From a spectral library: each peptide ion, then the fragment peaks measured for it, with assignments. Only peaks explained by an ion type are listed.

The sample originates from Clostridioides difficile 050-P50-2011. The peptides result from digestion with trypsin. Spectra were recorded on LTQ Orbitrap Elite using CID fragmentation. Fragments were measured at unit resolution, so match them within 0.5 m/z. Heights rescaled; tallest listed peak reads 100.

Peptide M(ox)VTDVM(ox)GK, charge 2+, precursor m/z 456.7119
147.08 2 y1
204.12 9 y2
219.08 33 a2
247.08 25 b2
348.21 5 b3
351.26 7 y3
447.61 70 parent-H2O++
450.34 6 y4
562.34 3 b5
565.31 12 y5
566.32 4 y5 M+1
648.40 7 y6-H2O
649.46 2 y6-H2O M+1
666.38 100 y6
667.39 25 y6 M+1
709.39 5 b6
765.39 4 y7
P(correct): 99%

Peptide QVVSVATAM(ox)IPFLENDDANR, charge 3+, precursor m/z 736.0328
452.48 15 b9++
508.84 11 b10++
566.47 6 b6-H2O
590.30 5 y5
596.06 100 y10++
652.57 13 y11++
667.42 9 b7-H2O
685.50 7 b7
687.57 10 b13++
704.42 12 y6
726.14 11 y12++
812.01 8 y14++
833.46 17 y7
834.43 11 y7 M+1
885.56 6 b9-H2O
903.55 37 b9
904.69 9 b9 M+1
946.48 10 y8
947.51 6 y8 M+1
998.60 18 b10-H2O
999.67 7 b10-H2O M+1
1016.65 29 b10
1017.64 15 b10 M+1
1190.69 33 y10
P(correct): 99%

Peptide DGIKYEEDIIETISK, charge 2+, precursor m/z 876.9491
448.41 8 y4
577.26 23 b5 or y5
690.48 9 y6
706.33 13 b6
734.58 41 y12++
819.61 100 y14++
835.28 9 b7
867.98 7 parent-H2O++
918.52 11 y8
932.62 8 b8-H2O
950.40 7 b8
1047.42 25 y9
1048.47 10 y9 M+1
1063.56 7 b9
1176.71 16 y10 or b10
1339.78 44 y11
1340.71 40 y11 M+1
1588.73 10 b14-H2O
P(correct): 99%

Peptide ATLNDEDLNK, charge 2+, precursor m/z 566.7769
261.15 18 y2
268.25 18 b3-H2O
400.27 10 b4
480.92 92 y8++
515.38 15 b5
531.40 26 y9++
557.51 100 parent-H2O++
618.39 18 y5
733.38 45 y6
734.46 12 y6 M+1
759.35 14 b7
847.51 83 y7
848.44 21 y7 M+1
855.41 12 b8-NH3
943.47 9 y8-NH3
960.54 72 y8
961.57 35 y8 M+1
P(correct): 99%

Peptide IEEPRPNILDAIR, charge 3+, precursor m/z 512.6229
215.05 6 a2
243.07 12 b2
372.19 5 b3
373.29 1 b3 M+1
474.28 5 y4
583.04 50 y10++
587.48 3 y5
588.37 1 y5 M+1
638.62 9 y11-H2O++
647.59 100 y11++
712.13 33 y12++
P(correct): 99%